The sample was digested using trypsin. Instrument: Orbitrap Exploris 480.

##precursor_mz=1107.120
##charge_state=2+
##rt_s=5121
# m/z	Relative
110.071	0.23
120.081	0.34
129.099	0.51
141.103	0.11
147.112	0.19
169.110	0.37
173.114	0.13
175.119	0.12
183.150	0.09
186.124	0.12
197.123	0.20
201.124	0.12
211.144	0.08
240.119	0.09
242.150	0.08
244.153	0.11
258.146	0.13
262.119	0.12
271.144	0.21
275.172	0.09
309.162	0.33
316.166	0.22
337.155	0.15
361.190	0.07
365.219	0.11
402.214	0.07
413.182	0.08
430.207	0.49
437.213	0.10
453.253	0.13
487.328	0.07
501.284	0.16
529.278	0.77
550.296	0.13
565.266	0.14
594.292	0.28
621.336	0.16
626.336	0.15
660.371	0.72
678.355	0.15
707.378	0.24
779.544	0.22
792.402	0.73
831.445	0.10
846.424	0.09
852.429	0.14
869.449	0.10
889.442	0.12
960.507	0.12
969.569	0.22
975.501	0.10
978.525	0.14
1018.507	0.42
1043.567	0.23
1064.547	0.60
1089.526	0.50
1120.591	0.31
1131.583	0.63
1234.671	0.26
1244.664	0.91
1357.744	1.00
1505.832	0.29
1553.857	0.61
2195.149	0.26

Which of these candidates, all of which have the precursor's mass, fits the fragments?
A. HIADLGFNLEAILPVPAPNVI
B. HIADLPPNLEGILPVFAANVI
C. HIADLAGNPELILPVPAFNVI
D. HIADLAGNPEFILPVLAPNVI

Select C (HIADLAGNPELILPVPAFNVI).

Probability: 0.99
Identified fragments: y6 660.371, y9 969.569, b4 437.213, b5 550.296, b6 621.336, b7 678.355, b8 792.402, b9 889.442, b10 1018.507, b11 1131.583, b12 1244.664, b13 1357.744, b15 1553.857, internal LAG 242.150, internal PAF 316.166, internal PVPA 365.219, internal PAFN 430.207, internal PAFNV 529.278, imm. H 110.071, imm. F 120.081